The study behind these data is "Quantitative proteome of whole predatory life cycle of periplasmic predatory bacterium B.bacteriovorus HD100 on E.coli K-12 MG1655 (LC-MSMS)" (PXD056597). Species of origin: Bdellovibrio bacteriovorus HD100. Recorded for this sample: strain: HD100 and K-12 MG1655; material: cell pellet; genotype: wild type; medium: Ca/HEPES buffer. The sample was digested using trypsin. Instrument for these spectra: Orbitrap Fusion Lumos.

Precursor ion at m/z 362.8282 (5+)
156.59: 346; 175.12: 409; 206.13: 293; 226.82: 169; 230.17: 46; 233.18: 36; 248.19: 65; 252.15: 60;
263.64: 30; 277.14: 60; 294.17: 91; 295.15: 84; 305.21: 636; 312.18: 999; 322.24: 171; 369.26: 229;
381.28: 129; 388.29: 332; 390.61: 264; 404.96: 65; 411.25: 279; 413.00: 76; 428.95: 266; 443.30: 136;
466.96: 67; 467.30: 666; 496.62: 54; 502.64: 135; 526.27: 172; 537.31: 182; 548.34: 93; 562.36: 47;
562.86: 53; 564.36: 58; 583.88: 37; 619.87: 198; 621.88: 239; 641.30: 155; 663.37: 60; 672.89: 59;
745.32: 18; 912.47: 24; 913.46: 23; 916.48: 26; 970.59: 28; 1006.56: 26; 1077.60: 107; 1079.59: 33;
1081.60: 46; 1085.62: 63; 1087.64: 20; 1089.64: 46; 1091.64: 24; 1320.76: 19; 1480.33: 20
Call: [TMTpro]-K[TMTpro]K[TMTpro]DDVHR
Confidence: confident, 99%
Modified residues: a TMTpro tag on the N-terminus, a TMTpro tag on K1 and a TMTpro tag on K2
Error: +0.2 ppm
Intensity explained: 65%
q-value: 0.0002
Protein: Small ribosomal subunit protein uS7 (rpsG, Q6MJ12)
Position in protein: 138-144
Species: Bdellovibrio bacteriovorus
Precursor neutral mass: 1809.105 Da
Explained peaks: y1 (175.12), y2 (312.18), y2++ (156.59), y3 (411.25), y3++ (206.13), y4 (526.27), y4++ (263.64), y5 (641.30), y6++ (537.31), b1++ (369.26), b2+++ (390.61), b3+++ (428.95), b4+++ (467.30), y2-H2O (294.17), y2-NH3 (295.15), internal-K[TMTpro]D (548.34), internal-K[TMTpro]DD (663.37), tag ion (305.21)